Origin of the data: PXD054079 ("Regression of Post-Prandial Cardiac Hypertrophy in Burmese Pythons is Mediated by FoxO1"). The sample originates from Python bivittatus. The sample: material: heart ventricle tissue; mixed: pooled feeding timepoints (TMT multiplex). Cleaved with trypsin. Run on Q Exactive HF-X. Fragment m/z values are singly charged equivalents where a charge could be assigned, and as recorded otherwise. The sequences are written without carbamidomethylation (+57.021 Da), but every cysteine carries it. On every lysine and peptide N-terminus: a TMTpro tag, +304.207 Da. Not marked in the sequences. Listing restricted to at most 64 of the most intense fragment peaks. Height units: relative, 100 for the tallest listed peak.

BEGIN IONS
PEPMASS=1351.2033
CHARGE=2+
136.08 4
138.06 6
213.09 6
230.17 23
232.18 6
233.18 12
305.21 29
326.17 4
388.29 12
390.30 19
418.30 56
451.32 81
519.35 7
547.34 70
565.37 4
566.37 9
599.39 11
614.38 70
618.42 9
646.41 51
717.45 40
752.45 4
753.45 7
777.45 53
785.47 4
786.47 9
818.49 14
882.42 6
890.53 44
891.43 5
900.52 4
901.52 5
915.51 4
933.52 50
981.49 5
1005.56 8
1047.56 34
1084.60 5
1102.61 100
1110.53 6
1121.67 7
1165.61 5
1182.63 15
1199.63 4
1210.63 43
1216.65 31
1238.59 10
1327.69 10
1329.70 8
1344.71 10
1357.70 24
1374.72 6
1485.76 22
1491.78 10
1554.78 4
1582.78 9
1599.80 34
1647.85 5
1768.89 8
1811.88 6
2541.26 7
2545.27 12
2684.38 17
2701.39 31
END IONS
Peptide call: LEVATDNYFQNPDLYYK (firm, 99%)
Formula: C113[13C]14H187N23[15N]4O37 | Error: -0.4 ppm | Protein's organism: Python bivittatus | Neutral mass: 2700.392 Da
Identified fragments: 1102.61 [y6], 451.32 [y1], 614.38 [y2], 547.34 [b2], 418.30 [b1], 777.45 [y3], 646.41 [b3], 933.52 [b6], 890.53 [y4], 1210.63 [b8], 717.45 [b4], 1599.80 [b11], 1047.56 [b7], 2701.39 [precursor], 1216.65 [y7], 305.21 [intact tag], 1357.70 [b9], 1485.76 [b10], 390.30 [a1], 1182.63 [a8], 818.49 [b5], 1327.69 [y8-NH3], 1491.78 [y9], 1344.71 [y8], 1582.78 [b11-NH3], 618.42 [a3], 1768.89 [y11], 1329.70 [a9], 1005.56 [y5], 519.35 [a2], 1811.88 [b13], 213.09 [int PD], 1084.60 [y6-H2O], 136.08 [imm. Y], 1199.63 [y7-NH3], 915.51 [b6-H2O], 326.17 [int PDL]